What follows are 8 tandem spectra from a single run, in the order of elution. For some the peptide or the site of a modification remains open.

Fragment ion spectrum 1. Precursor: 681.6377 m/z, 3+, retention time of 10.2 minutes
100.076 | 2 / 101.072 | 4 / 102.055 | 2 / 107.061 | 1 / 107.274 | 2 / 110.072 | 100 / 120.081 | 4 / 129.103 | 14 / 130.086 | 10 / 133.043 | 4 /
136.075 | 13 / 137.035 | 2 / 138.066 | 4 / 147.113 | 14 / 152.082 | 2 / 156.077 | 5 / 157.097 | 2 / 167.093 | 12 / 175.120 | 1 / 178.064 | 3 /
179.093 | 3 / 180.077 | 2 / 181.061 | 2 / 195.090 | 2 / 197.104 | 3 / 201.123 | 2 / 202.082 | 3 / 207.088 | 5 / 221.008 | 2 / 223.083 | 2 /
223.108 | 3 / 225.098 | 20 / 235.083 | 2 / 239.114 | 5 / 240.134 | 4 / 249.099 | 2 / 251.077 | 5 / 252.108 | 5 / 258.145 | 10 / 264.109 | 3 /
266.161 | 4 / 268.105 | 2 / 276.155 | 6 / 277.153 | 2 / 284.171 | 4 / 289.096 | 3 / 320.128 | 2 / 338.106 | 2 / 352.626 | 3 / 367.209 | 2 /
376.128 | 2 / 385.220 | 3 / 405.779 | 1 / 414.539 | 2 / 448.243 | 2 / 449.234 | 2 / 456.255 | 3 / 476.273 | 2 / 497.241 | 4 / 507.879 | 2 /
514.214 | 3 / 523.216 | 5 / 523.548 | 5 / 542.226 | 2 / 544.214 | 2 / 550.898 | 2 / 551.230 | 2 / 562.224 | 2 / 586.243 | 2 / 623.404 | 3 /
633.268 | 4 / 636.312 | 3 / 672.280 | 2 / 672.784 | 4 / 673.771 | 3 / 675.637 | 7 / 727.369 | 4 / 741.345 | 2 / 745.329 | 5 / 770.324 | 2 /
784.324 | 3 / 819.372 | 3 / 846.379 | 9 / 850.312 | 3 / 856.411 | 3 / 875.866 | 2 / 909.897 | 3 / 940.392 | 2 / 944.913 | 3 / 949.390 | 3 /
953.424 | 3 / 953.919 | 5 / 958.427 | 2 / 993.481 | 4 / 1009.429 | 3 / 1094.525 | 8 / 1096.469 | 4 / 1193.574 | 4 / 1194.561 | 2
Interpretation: HSSYSC[+57.0215]QVTHEGH[+57.0215]TVEK (prob. 0.70)
Ion assignments:
* 101.07 = imm. Q
* 102.06 = imm. E
* 110.07 = imm. H
* 129.10 = y1-H2O
* 130.09 = y1-NH3
* 133.04 = imm. C(cam)
* 136.08 = imm. Y
* 147.11 = y1
* 197.10 = a2
* 201.12 = int. VT
* 207.09 = b2-H2O
* 225.10 = b2
* 239.11 = int. TH
* 252.11 = int. GH[+57.0215]
* 258.15 = y2-H2O
* 276.16 = y2
* 289.10 = int. C[+57.0215]Q
* 352.63 = b6-H2O++
* 376.13 = int. SC[+57.0215]Q
* 476.27 = y4
* 497.24 = y8++
* 544.21 = b5-H2O
* 562.22 = b5
* 675.64 = parent-H2O+++
* 727.37 = y6
* 741.35 = y12++
* 784.32 = b13++
* 850.31 = b7
* 856.41 = y7
* 875.87 = b15-NH3++
* 909.90 = y15++
* 940.39 = b16-NH3++
* 944.91 = y16-NH3++
* 949.39 = b8
* 953.42 = y16++
* 953.92 = y16++ isotope
* 993.48 = y8
* 1094.53 = y9
* 1193.57 = y10

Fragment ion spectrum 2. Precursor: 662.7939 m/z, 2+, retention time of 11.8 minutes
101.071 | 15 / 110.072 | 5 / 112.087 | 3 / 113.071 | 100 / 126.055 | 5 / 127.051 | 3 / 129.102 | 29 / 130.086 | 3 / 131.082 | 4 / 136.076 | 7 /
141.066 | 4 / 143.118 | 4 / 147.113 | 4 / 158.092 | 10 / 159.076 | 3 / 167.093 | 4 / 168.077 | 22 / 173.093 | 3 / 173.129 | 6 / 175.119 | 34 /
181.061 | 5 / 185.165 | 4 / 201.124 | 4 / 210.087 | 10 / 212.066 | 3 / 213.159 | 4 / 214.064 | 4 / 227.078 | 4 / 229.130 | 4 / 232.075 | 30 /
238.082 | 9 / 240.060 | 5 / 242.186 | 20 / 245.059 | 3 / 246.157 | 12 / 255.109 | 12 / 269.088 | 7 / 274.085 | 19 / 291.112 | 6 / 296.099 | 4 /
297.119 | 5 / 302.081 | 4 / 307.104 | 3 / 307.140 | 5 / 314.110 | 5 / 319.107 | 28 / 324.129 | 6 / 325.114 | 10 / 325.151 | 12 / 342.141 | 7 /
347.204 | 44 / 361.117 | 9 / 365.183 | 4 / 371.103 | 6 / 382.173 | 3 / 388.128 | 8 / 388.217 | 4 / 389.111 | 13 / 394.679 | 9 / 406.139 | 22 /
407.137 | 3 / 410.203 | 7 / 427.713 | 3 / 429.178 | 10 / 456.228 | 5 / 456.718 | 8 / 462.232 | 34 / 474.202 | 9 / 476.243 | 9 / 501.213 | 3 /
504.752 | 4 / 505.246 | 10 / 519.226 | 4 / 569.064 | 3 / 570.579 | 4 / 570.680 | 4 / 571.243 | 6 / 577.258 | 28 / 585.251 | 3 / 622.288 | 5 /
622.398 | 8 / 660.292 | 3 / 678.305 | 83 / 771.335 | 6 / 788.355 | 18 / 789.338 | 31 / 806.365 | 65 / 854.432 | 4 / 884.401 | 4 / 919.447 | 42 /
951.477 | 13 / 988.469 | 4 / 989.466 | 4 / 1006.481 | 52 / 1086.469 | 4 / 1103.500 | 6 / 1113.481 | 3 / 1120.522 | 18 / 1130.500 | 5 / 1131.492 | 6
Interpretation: [+57.0215]-M[+15.9949]NSLQTDDTAR (prob. 0.90)
Theoretical neutral mass: 1323.5725 Da; Order not shown by the fragments: none
Ion assignments:
* 101.07 = imm. Q
* 112.09 = imm. R-NH3
* 158.09 = y1-NH3
* 173.09 = int. TA
* 173.13 = int. SL-CO
* 175.12 = y1
* 201.12 = int. SL
* 229.13 = y2-NH3
* 246.16 = y2
* 255.11 = b2-CH4SO
* 291.11 = a2
* 302.08 = b2-NH3
* 319.11 = b2
* 342.14 = b3-CH4SO
* 347.20 = y3
* 388.13 = b3-H2O
* 389.11 = b3-NH3
* 394.68 = y7-H2O++
* 406.14 = b3
* 462.23 = y4
* 501.21 = b4-H2O
* 519.23 = b4
* 577.26 = y5
* 660.29 = y6-H2O
* 678.31 = y6
* 788.36 = y7-H2O
* 789.34 = y7-NH3
* 806.37 = y7
* 919.45 = y8
* 988.47 = y9-H2O
* 989.47 = y9-H2O isotope
* 1006.48 = y9
* 1086.47 = b10-CH4SO
* 1103.50 = y10-NH3
* 1120.52 = y10

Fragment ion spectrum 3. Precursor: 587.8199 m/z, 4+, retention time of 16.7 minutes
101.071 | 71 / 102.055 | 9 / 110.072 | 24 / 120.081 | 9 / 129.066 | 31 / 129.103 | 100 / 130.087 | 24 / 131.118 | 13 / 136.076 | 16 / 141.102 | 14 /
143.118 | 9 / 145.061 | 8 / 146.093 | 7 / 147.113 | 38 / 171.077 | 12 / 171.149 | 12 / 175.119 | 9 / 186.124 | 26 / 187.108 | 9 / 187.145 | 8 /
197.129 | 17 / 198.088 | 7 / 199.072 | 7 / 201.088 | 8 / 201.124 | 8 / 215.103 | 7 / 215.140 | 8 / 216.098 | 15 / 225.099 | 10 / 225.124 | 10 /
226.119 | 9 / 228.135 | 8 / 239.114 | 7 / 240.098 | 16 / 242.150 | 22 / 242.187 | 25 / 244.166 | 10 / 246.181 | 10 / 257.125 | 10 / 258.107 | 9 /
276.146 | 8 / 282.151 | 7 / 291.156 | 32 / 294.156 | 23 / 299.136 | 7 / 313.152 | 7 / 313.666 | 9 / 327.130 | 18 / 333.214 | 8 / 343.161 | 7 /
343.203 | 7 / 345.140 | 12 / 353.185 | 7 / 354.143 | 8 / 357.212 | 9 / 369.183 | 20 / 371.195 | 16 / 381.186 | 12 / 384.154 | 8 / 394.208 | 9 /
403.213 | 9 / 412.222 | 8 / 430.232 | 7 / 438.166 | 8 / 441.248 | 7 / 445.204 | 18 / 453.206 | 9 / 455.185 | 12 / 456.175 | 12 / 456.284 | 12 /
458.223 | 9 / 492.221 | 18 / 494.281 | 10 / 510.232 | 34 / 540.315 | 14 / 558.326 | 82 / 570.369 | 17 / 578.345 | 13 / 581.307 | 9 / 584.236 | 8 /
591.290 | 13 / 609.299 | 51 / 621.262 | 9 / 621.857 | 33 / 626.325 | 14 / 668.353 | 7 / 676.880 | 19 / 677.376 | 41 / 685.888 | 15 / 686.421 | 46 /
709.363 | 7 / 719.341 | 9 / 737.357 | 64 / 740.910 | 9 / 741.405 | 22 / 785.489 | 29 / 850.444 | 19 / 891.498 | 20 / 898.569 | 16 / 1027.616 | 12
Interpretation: VHSQVQLQQSDAELVKPGASVK (prob. 0.90)
Theoretical neutral mass: 2347.2496 Da; Order not shown by the fragments: V1-A12, P17-A19
Ion assignments:
* 101.07 = imm. Q
* 102.06 = imm. E
* 110.07 = imm. H
* 129.10 = y1-H2O
* 130.09 = y1-NH3
* 147.11 = y1
* 246.18 = y2
* 333.21 = y3
* 540.32 = y6-H2O
* 558.33 = y6
* 686.42 = y7
* 785.49 = y8
* 898.57 = y9
* 1027.62 = y10

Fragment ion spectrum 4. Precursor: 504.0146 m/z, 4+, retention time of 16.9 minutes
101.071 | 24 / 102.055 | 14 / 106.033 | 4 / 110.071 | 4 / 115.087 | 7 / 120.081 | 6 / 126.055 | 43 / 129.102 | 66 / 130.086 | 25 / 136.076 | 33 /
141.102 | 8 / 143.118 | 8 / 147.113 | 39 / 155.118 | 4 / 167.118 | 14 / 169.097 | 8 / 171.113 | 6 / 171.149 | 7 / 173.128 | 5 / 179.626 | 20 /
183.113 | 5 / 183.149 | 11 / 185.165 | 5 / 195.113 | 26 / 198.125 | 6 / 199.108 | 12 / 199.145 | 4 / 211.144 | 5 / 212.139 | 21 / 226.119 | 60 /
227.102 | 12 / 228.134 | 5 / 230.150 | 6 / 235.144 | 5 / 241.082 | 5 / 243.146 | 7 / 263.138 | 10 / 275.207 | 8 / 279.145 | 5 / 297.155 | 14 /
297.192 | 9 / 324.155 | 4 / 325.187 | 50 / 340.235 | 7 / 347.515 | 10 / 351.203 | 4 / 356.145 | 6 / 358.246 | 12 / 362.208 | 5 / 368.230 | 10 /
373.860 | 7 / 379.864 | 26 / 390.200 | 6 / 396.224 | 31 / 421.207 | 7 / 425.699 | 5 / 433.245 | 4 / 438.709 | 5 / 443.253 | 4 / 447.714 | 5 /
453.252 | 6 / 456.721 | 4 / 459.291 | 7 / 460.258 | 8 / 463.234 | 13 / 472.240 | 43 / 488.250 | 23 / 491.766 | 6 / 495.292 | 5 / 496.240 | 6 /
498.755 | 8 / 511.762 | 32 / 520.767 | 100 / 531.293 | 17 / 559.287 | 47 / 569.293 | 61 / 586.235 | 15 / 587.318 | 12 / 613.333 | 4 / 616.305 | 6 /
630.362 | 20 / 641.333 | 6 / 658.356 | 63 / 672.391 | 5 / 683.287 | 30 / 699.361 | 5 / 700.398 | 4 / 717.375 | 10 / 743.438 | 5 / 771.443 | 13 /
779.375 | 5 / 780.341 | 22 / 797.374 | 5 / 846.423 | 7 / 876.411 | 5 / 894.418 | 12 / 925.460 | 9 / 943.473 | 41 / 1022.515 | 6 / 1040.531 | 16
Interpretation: unknown

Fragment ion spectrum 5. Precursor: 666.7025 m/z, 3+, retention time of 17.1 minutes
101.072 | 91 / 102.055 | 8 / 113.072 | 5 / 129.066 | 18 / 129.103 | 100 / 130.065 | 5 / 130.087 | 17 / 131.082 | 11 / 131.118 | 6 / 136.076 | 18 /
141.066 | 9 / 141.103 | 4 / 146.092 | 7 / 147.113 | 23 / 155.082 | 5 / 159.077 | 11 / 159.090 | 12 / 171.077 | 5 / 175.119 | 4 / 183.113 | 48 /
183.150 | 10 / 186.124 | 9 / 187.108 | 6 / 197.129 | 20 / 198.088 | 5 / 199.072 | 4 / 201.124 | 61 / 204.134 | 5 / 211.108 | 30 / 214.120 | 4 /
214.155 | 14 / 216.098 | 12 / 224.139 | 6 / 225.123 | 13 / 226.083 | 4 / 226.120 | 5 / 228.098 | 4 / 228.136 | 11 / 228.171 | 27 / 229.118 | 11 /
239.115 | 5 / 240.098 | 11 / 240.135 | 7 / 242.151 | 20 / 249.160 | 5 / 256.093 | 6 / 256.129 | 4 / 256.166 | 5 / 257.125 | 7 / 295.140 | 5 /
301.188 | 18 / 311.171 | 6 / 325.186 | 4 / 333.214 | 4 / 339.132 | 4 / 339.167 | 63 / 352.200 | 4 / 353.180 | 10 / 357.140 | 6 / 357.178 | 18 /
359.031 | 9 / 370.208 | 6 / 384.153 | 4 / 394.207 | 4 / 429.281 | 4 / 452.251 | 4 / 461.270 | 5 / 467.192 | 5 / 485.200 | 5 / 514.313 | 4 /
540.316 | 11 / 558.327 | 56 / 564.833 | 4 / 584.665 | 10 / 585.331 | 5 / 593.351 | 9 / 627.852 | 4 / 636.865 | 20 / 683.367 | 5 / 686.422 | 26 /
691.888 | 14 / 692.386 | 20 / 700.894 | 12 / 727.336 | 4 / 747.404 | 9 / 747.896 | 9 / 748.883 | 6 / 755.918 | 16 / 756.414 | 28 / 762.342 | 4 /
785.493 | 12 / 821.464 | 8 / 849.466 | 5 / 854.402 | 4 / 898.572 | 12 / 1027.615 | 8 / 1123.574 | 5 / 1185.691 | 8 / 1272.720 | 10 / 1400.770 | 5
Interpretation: EVQLQQSGTELVKPGASVK (prob. 0.75)
Ion assignments:
* 101.07 = imm. Q
* 102.06 = a1
* 129.07 = int. GA
* 129.10 = y1-H2O
* 130.09 = y1-NH3
* 131.08 = int. GT-CO
* 141.07 = int. GT-H2O
* 147.11 = y1
* 155.08 = int. PG
* 159.08 = int. GT
* 187.11 = int. SV
* 198.09 = int. QS-H2O
* 201.12 = a2
* 211.11 = b2-H2O
* 214.16 = int. QL-CO
* 216.10 = int. QS
* 226.12 = int. PGA
* 228.14 = int. VQ
* 228.17 = y2-H2O
* 229.12 = b2
* 242.15 = int. QL
* 257.13 = int. QQ
* 333.21 = y3
* 339.17 = b3-H2O
* 357.18 = b3
* 370.21 = int. QLQ
* 452.25 = b4-H2O
* 461.27 = y5
* 514.31 = y10++
* 540.32 = y6-H2O
* 558.33 = y6
* 564.83 = y11++
* 593.35 = y12++
* 627.85 = y13-H2O++
* 636.87 = y13++
* 686.42 = y7
* 691.89 = y14-H2O++
* 692.39 = y14-NH3++
* 700.89 = y14++
* 755.92 = y15-H2O++
* 756.41 = y15-NH3++
* 785.49 = y8
* 821.46 = y16++
* 898.57 = y9
* 1027.62 = y10
* 1185.69 = y12
* 1272.72 = y13
* 1400.77 = y14

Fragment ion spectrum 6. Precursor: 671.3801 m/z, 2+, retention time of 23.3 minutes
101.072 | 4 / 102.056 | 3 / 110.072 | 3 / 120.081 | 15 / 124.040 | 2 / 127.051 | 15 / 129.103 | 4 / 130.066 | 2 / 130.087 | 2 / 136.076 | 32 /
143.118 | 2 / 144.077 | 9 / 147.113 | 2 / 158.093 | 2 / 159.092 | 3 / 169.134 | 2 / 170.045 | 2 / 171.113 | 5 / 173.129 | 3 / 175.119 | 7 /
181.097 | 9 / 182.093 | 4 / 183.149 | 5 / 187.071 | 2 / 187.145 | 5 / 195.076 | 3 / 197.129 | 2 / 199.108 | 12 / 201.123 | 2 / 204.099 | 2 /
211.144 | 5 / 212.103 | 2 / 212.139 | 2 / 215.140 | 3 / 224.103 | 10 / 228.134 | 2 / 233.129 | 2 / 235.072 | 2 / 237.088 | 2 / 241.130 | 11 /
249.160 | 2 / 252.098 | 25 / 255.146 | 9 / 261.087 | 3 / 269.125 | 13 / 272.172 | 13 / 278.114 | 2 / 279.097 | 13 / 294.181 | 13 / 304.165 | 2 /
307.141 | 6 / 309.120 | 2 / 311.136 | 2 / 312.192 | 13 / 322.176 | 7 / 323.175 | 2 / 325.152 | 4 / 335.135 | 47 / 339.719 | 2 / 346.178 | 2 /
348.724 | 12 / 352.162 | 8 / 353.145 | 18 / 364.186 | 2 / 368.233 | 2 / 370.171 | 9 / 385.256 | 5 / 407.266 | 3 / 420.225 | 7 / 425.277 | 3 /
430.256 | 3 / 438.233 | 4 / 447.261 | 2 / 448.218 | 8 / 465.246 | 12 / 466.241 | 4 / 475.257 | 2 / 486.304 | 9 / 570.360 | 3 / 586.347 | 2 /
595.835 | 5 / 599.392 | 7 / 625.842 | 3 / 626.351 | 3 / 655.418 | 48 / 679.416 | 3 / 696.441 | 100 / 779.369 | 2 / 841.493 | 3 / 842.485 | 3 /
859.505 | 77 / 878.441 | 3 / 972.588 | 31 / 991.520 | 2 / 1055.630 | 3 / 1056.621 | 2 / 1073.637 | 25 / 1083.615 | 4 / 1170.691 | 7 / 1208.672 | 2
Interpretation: [+57.0215]-NPTIYPLTLPR (prob. 0.80)
Ion assignments:
* 136.08 = imm. Y
* 144.08 = a1
* 158.09 = y1-NH3
* 171.11 = int. PT-CO
* 175.12 = y1
* 181.10 = int. PT-H2O
* 183.15 = int. PL-CO
* 187.15 = int. TI-CO
* 197.13 = int. TI-H2O
* 199.11 = int. PT
* 211.14 = int. PL
* 215.14 = int. TI
* 241.13 = a2
* 252.10 = b2-NH3
* 255.15 = y2-NH3
* 269.13 = b2
* 272.17 = y2
* 294.18 = int. PTI-H2O
* 312.19 = int. PTI
* 339.72 = y6-H2O++
* 348.72 = y6++
* 352.16 = b3-H2O
* 353.15 = b3-NH3
* 368.23 = y3-NH3
* 370.17 = b3
* 385.26 = y3
* 425.28 = int. PLTL
* 430.26 = y7++
* 465.25 = b4-H2O
* 475.26 = int. PTIY
* 486.30 = y4
* 599.39 = y5
* 679.42 = y6-NH3
* 696.44 = y6
* 841.49 = y7-H2O
* 842.49 = y7-NH3
* 859.51 = y7
* 972.59 = y8
* 1055.63 = y9-H2O
* 1073.64 = y9
* 1170.69 = y10

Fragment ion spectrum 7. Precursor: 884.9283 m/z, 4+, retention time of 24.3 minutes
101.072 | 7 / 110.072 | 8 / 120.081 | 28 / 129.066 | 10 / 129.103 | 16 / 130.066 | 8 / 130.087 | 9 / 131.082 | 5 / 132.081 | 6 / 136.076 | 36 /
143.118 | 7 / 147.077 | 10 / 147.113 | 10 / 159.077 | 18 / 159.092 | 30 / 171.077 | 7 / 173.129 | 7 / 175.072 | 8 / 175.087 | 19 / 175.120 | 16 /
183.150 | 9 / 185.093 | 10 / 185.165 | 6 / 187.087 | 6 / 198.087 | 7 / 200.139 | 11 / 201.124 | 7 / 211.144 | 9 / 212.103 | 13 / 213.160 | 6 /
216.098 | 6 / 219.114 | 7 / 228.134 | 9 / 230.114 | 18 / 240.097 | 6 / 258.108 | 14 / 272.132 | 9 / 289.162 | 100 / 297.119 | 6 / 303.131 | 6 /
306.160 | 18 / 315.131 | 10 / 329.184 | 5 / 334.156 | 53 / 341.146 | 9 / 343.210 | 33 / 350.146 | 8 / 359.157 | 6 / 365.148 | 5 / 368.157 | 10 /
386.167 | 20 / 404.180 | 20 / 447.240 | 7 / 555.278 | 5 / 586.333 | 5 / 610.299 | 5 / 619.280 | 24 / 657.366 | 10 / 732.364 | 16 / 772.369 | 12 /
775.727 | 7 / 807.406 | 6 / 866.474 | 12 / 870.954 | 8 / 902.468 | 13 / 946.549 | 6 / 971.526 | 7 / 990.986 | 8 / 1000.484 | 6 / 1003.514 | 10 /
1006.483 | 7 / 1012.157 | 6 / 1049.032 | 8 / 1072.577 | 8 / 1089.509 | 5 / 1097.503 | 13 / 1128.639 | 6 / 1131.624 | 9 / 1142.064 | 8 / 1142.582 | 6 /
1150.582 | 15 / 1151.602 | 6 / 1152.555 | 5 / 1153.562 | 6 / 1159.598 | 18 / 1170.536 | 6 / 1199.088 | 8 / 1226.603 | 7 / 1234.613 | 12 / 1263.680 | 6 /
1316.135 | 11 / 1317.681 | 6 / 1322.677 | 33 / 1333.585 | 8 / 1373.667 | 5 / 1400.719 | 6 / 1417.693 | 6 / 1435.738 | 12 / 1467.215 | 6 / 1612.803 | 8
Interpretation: SSTGAVTTSNYANWVQEKPDHLFTGLIGGT[+27.9949]SNR (prob. 0.60); or SSTGAVTTSNYANWVQEKPDHLFTGLIGGTS[+27.9949]NR (prob. 0.30)
Positional isomers that this scan does not fully resolve.
Ion assignments, assuming the first:
* 101.07 = imm. Q
* 110.07 = imm. H
* 120.08 = imm. F
* 129.07 = int. GA
* 131.08 = int. TG-CO
* 136.08 = imm. Y
* 147.08 = a2
* 159.08 = int. TG
* 159.09 = imm. W
* 173.13 = int. VT-CO
* 175.07 = b2
* 175.12 = y1
* 200.14 = int. VQ-CO
* 201.12 = int. VT
* 212.10 = int. TGA-H2O
* 228.13 = int. VQ
* 230.11 = int. TGA
* 258.11 = b3-H2O
* 272.13 = y2-NH3
* 289.16 = y2
* 303.13 = int. TSN
* 315.13 = b4-H2O
* 329.18 = int. TGAV
* 350.15 = int. PDH
* 386.17 = b5-H2O
* 404.18 = b5
* 610.30 = int. PDHLF
* 619.28 = y6
* 732.36 = y7
* 870.95 = y16++
* 902.47 = y9
* 990.99 = y18-NH3++
* 1003.51 = y10
* 1012.16 = y27+++
* 1049.03 = y19++
* 1142.06 = y20++
* 1150.58 = y11
* 1199.09 = y21++
* 1234.61 = y22++
* 1263.68 = y12
* 1316.14 = y23++
* 1400.72 = y13
* 1467.22 = y26++
* 1612.80 = y15

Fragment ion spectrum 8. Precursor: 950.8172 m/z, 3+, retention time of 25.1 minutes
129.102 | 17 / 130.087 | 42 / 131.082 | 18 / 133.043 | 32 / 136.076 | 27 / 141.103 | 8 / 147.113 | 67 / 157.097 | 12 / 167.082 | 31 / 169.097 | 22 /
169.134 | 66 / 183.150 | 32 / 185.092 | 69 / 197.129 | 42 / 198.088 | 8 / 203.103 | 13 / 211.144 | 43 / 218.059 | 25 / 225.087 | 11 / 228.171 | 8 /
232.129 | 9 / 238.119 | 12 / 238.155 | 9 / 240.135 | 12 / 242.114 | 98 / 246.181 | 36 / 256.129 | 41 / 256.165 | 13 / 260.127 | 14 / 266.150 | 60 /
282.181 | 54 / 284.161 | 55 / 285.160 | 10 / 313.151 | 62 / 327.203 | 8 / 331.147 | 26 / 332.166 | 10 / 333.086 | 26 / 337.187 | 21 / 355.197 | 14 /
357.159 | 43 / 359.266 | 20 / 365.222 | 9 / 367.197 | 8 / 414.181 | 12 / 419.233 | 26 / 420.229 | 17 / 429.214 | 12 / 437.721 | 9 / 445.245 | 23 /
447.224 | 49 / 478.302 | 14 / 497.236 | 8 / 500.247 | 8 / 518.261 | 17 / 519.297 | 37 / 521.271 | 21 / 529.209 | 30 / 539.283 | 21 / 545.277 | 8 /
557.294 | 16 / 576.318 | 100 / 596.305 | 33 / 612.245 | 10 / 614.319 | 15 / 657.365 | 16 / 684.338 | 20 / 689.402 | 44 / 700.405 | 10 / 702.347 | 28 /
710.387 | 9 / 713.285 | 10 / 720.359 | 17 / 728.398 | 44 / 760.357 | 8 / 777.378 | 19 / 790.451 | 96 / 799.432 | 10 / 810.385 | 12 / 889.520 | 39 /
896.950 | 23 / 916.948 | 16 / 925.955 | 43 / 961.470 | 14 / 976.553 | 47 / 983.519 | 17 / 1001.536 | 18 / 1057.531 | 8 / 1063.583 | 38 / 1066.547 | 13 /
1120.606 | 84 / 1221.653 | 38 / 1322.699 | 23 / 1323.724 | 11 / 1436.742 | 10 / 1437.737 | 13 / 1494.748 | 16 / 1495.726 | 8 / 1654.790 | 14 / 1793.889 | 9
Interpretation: unidentified

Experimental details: Protease for the digest: trypsin. The fragmentation method was HCD, and the measurements were made on Q Exactive HF.